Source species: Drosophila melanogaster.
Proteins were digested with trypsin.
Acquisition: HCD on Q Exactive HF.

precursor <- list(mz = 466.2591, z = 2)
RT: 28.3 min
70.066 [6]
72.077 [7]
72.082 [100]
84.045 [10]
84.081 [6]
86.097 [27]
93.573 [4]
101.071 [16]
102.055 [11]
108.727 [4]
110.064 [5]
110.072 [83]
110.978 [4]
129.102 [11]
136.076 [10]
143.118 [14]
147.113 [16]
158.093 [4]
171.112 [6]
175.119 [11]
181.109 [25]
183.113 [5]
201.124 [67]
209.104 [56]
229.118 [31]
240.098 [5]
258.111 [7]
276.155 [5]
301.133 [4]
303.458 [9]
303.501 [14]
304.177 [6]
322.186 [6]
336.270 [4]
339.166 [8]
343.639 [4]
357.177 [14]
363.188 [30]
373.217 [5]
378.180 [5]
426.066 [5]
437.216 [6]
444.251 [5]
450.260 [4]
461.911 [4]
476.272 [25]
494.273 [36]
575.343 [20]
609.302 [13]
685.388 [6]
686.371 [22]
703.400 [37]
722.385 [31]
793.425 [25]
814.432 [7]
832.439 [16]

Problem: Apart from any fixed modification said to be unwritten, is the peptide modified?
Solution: Negative.

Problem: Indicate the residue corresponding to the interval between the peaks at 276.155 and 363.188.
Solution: Gap of 87.033 observed, consistent with residue mass 87.032 for serine (S).

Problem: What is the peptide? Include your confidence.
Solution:
- VEQVLSEK - high, 99%

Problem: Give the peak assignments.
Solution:
147.113 y1 +K
276.155 y2 +E
363.188 y3 +S
476.272 y4 +L
575.343 y5 +V
703.400 y6 +Q
832.439 y7 +E
229.118 b2 +VE
357.177 b3 +Q
129.102 y1-H2O
685.388 y6-H2O
686.371 y6-NH3
814.432 y7-H2O
339.166 b3-H2O
201.124 a2
240.098 internal EQ-H2O
258.111 internal EQ
72.082 imm V
84.045 imm E-H2O
84.081 imm K-NH3
86.097 imm L/I
101.071 imm Q
102.055 imm E
Apparently also in the isolation window: HAIDVGYR, 2+, precursor 465.74. Ions: y1 175.119, b2 209.104, b3 322.186, b4 437.216, y4 494.273, y5 609.302, y6 722.385, y7 793.425